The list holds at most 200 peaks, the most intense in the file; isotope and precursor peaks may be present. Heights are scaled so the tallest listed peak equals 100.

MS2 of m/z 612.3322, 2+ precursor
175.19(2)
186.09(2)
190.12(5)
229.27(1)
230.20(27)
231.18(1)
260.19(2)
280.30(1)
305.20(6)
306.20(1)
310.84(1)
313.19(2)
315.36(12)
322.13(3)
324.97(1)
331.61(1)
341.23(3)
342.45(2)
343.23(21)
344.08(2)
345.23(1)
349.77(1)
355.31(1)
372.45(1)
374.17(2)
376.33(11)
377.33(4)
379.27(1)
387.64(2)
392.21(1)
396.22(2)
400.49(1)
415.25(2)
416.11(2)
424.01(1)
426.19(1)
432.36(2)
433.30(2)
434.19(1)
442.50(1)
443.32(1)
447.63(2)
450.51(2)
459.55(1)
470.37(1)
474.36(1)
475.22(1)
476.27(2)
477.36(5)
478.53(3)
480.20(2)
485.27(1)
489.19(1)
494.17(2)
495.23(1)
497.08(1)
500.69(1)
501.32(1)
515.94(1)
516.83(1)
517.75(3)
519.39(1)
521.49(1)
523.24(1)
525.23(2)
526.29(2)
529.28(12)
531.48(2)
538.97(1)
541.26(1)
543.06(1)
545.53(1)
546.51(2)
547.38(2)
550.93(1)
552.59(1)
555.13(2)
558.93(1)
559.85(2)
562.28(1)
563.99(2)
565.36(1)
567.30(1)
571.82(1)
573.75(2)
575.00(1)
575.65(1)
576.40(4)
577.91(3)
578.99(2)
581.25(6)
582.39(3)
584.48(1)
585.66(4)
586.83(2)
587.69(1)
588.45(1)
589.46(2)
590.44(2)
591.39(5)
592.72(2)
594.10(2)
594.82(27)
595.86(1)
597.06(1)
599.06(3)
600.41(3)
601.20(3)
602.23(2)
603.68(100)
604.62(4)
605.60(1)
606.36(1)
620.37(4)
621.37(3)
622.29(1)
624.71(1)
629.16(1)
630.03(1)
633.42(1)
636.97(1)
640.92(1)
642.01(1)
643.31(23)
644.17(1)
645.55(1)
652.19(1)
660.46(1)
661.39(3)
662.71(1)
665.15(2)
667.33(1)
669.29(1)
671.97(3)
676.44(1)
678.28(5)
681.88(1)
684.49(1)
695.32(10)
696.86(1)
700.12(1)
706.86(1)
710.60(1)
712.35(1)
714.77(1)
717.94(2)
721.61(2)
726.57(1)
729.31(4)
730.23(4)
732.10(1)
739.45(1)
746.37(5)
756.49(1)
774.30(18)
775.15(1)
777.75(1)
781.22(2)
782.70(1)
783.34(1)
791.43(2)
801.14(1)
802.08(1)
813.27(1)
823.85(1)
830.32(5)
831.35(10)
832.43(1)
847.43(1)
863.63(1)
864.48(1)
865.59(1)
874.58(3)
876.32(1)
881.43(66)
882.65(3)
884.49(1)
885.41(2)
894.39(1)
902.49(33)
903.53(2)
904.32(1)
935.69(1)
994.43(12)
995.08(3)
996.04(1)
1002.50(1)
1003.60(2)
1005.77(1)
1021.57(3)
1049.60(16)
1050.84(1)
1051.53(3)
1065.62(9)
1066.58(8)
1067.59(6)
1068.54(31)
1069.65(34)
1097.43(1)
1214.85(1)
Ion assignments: 175.19 y1 +R, 322.13 y2 +F, 581.25 y4 +MQ, 695.32 y5 +N, 881.43 y6 +W, 343.23 b1 +[TMT6plex]-I, 529.28 b2 +W, 643.31 b3 +N, 774.30 b4 +M, 902.49 b5 +Q, 1049.60 b6 +F, 305.20 y2-NH3, 678.28 y5-NH3, 315.36 a1, 746.37 a4, 1021.57 a6, 603.68 precursor-H2O++, 582.39 y4 M+1, 644.17 b3 M+1, 775.15 b4 M+1, 903.53 b5 M+1
Proposed sequence: [TMT6plex]-IWNMQFR
How sure: 0.99
Runners-up: none found
Mods: a TMT 6/10/11-plex tag on the N-terminus; Chemical formula: C54[13C]4H87N14[15N]O12S; Calculated mass: 1222.6484 Da; Intensity explained: 44%; Cleavages seen: 6 of 6; Protein's organism: Paratrimastix pyriformis; Order taken from the database: none

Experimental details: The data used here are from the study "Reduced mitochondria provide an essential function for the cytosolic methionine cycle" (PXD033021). The sample analysed here came from Paratrimastix pyriformis. The protein sample was treated with trypsin for digestion. Tandem mass spectra were obtained on Orbitrap Fusion by means of CID fragmentation. Fragment tolerance: 0.5 m/z.